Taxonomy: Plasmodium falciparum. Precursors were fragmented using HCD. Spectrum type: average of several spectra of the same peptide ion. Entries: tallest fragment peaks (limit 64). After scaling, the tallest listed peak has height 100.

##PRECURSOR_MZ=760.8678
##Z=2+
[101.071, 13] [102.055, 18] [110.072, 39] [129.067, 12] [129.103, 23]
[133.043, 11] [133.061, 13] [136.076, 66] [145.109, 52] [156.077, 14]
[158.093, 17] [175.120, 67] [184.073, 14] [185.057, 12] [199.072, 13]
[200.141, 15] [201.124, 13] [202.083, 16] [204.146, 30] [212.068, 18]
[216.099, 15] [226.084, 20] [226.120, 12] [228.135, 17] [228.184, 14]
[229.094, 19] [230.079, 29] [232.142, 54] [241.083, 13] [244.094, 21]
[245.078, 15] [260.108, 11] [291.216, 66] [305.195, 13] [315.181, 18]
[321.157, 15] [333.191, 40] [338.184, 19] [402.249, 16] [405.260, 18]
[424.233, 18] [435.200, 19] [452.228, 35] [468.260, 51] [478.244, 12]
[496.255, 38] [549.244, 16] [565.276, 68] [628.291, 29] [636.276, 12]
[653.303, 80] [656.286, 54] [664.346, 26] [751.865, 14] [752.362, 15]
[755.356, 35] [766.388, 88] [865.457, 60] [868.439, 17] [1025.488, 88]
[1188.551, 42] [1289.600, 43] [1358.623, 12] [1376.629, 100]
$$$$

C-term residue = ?
Arginine, R.

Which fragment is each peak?
133.043 imm. C(cam)
136.076 imm. Y
145.109 whole tag
158.093 y1-NH3
175.120 y1
184.073 internal SN-H2O
201.124 internal LS
202.083 internal SN
204.146 a1
229.094 internal NN
232.142 b1
260.108 internal C(+57.02)V
305.195 a2
315.181 b2-H2O
321.157 y2-NH3
333.191 b2
338.184 y2
435.200 y3-NH3
452.228 y3
468.260 a3
478.244 b3-H2O
496.255 b3
549.244 y4-NH3
628.291 a4
636.276 y5-NH3
653.303 y5
656.286 b4
751.865 parent-H2O++
752.362 parent-NH3++
755.356 b5
766.388 y6
865.457 y7
868.439 b6
1025.488 y8
1188.551 y9
1289.600 y10

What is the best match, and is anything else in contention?
(+144.10)-STYC(+57.02)VLSNNYR (almost certain)

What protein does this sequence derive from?
Merozoite surface protein P92 (PF92, Q8ID66), residues 464 to 474.

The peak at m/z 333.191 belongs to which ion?
At m/z 333.191 the ion is b2, which denotes the first 2 residues (ST), charge 1+.

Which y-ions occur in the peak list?
y1, y2, y3, y5, y6, y7, y8, y9 and y10.